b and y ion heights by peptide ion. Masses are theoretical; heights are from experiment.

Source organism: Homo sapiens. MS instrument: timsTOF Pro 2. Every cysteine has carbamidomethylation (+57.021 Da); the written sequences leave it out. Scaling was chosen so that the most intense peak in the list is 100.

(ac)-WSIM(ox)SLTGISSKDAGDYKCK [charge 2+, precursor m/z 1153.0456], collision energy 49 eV
598.302 | 62 = y4
663.281 | 64 = b5
713.329 | 59 = y5
770.350 | 53 = y6
956.414 | 95 = y8
1349.677 | 100 = b12

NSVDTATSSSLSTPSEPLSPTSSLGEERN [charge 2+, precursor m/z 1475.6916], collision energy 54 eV
202.082 | 10 = b2
301.151 | 10 = b3
418.204 | 60 = y3
689.310 | 99 = b7
804.385 | 54 = y7
863.374 | 77 = b9
1089.517 | 100 = y10
1150.522 | 64 = b12
1251.570 | 68 = b13
1386.686 | 85 = y13
1699.813 | 97 = y16

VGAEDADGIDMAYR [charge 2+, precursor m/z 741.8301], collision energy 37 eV
228.134 | 28 = b3
338.182 | 36 = y2
357.177 | 18 = b4
409.219 | 22 = y3
472.204 | 28 = b5
540.260 | 51 = y4
543.241 | 33 = b6
655.287 | 48 = y5
658.268 | 23 = b7
715.289 | 6 = b8
768.371 | 29 = y6
825.392 | 53 = y7
828.373 | 29 = b9
940.419 | 100 = y8
943.400 | 32 = b10
1011.456 | 30 = y9
1126.483 | 61 = y10
1255.526 | 16 = y11
1383.584 | 37 = y13

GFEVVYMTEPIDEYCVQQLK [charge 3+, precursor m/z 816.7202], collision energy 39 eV
260.197 | 51 = y2
334.140 | 46 = b3
433.208 | 100 = b4
469.742 | 40 = y7²⁺
516.314 | 49 = y4
532.277 | 66 = b5
615.382 | 37 = y5
695.340 | 20 = b6
696.845 | 62 = y11²⁺
761.366 | 57 = y12²⁺
775.413 | 53 = y6
811.890 | 51 = y13²⁺
826.380 | 53 = b7
877.410 | 42 = y14²⁺
927.428 | 22 = b8
938.476 | 35 = y7
958.942 | 58 = y15²⁺
1056.471 | 24 = b9
1067.519 | 28 = y8
1182.546 | 17 = y9
1392.683 | 28 = y11

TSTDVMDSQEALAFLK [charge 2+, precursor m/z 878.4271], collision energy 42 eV
260.197 | 93 = y2
290.135 | 60 = b3
405.162 | 78 = b4
407.265 | 70 = y3
478.302 | 84 = y4
504.230 | 100 = b5
591.386 | 37 = y5
635.271 | 24 = b6
662.424 | 27 = y6
750.297 | 66 = b7
791.466 | 39 = y7
837.329 | 36 = b8
919.525 | 37 = y8
965.388 | 21 = b9
1006.557 | 80 = y9
1094.431 | 54 = b10
1121.584 | 57 = y10
1165.468 | 52 = b11
1252.624 | 74 = y11
1349.589 | 13 = b13
1351.693 | 32 = y12
1466.720 | 32 = y13
1567.767 | 11 = y14
1609.741 | 17 = b15

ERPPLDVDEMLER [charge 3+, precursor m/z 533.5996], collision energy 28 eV
286.151 | 14 = b2
304.162 | 16 = y2
354.687 | 17 = b6²⁺
383.204 | 11 = b3
404.222 | 13 = b7²⁺
417.246 | 45 = y3
461.735 | 9 = b8²⁺
548.286 | 33 = y4
560.271 | 15 = y9²⁺
591.777 | 3 = b10²⁺
593.341 | 23 = b5
657.324 | 23 = y11²⁺
677.329 | 67 = y5
708.367 | 34 = b6
792.356 | 100 = y6
807.436 | 16 = b7
891.424 | 14 = y7
922.463 | 12 = b8
1006.451 | 9 = y8
1051.505 | 6 = b9
1182.546 | 7 = b10
1216.588 | 7 = y10

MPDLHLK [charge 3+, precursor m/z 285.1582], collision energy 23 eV
260.197 | 49 = y2
313.187 | 6 = y5²⁺
397.256 | 44 = y3
510.340 | 38 = y4
625.367 | 100 = y5

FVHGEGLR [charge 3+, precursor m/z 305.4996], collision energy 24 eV
334.677 | 54 = y6²⁺
345.224 | 49 = y3
384.203 | 27 = b3
474.267 | 23 = y4
531.289 | 100 = y5
668.347 | 16 = y6
740.373 | 3 = b7

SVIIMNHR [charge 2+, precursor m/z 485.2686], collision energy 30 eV
300.192 | 22 = b3
312.178 | 37 = y2
413.276 | 16 = b4
426.221 | 22 = y3
544.316 | 29 = b5
557.261 | 78 = y4
658.359 | 25 = b6
670.345 | 100 = y5
783.429 | 78 = y6
882.498 | 12 = y7

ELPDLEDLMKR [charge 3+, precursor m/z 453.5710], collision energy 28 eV
547.338 | 42 = y4
558.790 | 73 = y9²⁺
662.365 | 100 = y5
791.408 | 96 = y6
904.492 | 62 = y7
1019.519 | 98 = y8

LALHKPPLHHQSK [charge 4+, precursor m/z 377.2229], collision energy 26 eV
234.145 | 45 = y2
362.203 | 59 = y3
423.733 | 79 = y7²⁺
435.271 | 41 = b4
472.259 | 65 = y8²⁺
499.262 | 100 = y4
604.836 | 51 = y10²⁺
636.321 | 34 = y5
749.405 | 32 = y6
846.458 | 30 = y7
943.511 | 88 = y8
1071.606 | 10 = y9

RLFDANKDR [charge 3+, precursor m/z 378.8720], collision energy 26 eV
266.646 | 18 = y4²⁺
270.192 | 10 = b2
290.146 | 9 = y2
302.164 | 11 = y5²⁺
417.261 | 8 = b3
418.241 | 14 = y3
480.749 | 11 = b8²⁺
532.284 | 100 = y4
532.288 | 39 = b4
603.321 | 14 = y5
603.325 | 19 = b5
717.368 | 15 = b6
718.348 | 6 = y6
865.416 | 6 = y7

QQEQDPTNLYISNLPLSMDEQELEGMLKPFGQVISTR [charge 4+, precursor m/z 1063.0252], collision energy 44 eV
514.226 | 100 = b4
629.253 | 39 = b5
941.396 | 53 = b8
1054.480 | 55 = b9
1132.647 | 51 = y10
1254.627 | 30 = y22²⁺
1303.154 | 32 = y23²⁺
1416.717 | 14 = y25²⁺
1644.786 | 32 = b14

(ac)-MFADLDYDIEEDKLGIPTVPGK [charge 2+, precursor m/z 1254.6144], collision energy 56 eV
301.187 | 95 = y3
392.164 | 89 = b3
400.255 | 82 = y4
507.191 | 100 = b4
598.356 | 68 = y6
620.275 | 68 = b5
735.302 | 33 = b6
768.461 | 57 = y8
881.545 | 69 = y9
898.365 | 56 = b7
1009.640 | 64 = y10
1013.392 | 53 = b8
1124.667 | 44 = y11
1253.710 | 58 = y12